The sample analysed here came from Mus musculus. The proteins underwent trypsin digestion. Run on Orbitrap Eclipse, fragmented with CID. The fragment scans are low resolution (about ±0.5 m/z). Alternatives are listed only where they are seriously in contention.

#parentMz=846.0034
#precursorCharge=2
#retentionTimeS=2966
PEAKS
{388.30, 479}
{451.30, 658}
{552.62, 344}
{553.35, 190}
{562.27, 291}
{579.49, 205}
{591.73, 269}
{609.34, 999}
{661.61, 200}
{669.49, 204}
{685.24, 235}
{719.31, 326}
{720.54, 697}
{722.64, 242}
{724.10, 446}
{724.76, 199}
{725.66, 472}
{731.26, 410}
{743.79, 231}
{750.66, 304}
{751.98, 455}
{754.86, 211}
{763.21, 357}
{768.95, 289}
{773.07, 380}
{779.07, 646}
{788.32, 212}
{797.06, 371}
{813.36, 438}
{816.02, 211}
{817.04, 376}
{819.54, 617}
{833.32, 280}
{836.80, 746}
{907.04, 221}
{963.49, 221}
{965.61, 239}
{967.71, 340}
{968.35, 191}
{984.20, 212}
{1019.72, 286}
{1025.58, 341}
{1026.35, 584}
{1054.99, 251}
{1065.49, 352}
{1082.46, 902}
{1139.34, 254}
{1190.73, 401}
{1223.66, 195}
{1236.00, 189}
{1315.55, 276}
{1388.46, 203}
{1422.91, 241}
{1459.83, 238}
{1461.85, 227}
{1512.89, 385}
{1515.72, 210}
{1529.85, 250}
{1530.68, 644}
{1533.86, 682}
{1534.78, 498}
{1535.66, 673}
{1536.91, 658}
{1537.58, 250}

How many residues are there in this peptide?
The peptide is 10 residues long.

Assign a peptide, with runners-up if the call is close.
(tmtpro)-AHIVLEDGTK(tmtpro)
Posterior probability: 99%
Close rivals: -

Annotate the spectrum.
[(451.30, "y1"), (609.34, "y3"), (725.66, "b4"), (836.80, "prec-H2O 2+"), (967.71, "b6"), (1065.49, "y7"), (1082.46, "b7"), (1315.55, "y9")]

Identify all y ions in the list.
y1, y3, y7 and y9.

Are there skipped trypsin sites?
There are none.

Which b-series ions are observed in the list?
b4, b6 and b7.

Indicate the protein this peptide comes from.
Carbamoyl-phosphate synthase [ammonia], mitochondrial (Cps1, Q8C196), residues 46 to 55.